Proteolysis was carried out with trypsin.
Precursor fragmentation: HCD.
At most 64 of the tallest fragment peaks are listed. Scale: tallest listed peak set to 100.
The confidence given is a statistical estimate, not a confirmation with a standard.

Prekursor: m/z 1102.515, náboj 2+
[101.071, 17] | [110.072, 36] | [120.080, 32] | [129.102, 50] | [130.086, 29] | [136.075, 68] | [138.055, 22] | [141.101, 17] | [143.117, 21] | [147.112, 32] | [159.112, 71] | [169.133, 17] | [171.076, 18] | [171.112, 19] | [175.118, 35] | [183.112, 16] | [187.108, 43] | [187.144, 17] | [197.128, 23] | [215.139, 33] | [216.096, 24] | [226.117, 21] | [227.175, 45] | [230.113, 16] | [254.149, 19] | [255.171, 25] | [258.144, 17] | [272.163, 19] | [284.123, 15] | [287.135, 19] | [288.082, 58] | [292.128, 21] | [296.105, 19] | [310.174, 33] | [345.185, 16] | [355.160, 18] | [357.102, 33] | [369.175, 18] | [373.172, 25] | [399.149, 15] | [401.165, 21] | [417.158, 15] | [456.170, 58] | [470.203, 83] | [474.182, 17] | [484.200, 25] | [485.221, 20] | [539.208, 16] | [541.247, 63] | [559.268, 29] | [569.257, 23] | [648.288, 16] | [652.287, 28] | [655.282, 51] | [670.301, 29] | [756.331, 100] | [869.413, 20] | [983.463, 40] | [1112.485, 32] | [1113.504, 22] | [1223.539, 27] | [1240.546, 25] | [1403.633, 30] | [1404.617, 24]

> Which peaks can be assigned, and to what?
mz,ion
147.112,y1 +K
310.174,y2 +Y
470.203,y3 +C(+57.02)
541.247,y4 +A
655.282,y5 +N
756.331,y6 +T
869.413,y7 +I
983.463,y8 +N
1112.485,y9 +E
1240.546,y10 +Q
1403.633,y11 +Y
187.108,b2 +SV
417.158,b4 +DD
474.182,b5 +G
129.102,y1-H2O
130.086,y1-NH3
1223.539,y10-NH3
284.123,b3-H2O
399.149,b4-H2O
456.170,b5-H2O
569.257,b6-H2O
670.301,b7-H2O
159.112,a2
143.117,internal-GI-CO
171.112,internal-GI
187.144,internal-IT-CO
197.128,internal-IT-H2O
215.139,internal-IT
216.096,internal-TN
287.135,internal-TNA
288.082,internal-DDG
292.128,internal-YQ
401.165,internal-DDGI
101.071,immonium Q
136.075,immonium Y

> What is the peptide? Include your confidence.
SVDDGITLYQENITNAC(+57.02)YK
Confidence in the match: 99%